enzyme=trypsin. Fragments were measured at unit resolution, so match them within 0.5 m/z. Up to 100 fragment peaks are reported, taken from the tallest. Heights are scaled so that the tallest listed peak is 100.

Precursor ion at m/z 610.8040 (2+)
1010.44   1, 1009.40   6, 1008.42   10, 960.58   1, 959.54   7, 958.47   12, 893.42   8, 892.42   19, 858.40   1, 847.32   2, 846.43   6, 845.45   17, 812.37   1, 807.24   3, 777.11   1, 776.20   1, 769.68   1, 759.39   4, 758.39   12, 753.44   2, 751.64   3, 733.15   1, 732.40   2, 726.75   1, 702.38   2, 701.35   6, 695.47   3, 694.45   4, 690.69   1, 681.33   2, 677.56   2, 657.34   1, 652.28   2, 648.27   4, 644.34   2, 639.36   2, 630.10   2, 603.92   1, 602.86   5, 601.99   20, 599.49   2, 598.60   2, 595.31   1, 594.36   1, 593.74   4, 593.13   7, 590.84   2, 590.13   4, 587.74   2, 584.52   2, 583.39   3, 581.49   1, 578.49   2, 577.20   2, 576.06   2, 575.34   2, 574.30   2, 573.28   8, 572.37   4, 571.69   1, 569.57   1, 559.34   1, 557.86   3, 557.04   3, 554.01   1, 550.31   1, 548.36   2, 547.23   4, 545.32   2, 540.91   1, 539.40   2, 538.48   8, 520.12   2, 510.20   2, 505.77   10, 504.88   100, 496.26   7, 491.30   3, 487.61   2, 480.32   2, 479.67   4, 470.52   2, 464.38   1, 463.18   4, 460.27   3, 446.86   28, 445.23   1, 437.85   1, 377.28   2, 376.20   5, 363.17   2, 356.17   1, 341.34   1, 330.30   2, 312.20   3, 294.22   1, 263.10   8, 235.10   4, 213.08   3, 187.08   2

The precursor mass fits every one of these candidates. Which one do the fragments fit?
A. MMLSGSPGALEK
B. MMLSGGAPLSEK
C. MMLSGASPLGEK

B, MMLSGGAPLSEK. Matching the b and y ions to the spectrum gives 11 for A, 16 for B and 12 for C.

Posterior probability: 99%
Peak labels:
573.28,y5+
644.34,y6+
701.35,y7+
758.39,y8+
845.45,y9+
958.47,y10+
263.10,b2+
376.20,b3+
463.18,b4+
648.27,b7+
235.10,a2+
601.99,precursor-H2O++
377.28,b3+ isotope
574.30,y5+ isotope
702.38,y7+ isotope
759.39,y8+ isotope
846.43,y9+ isotope
959.54,y10+ isotope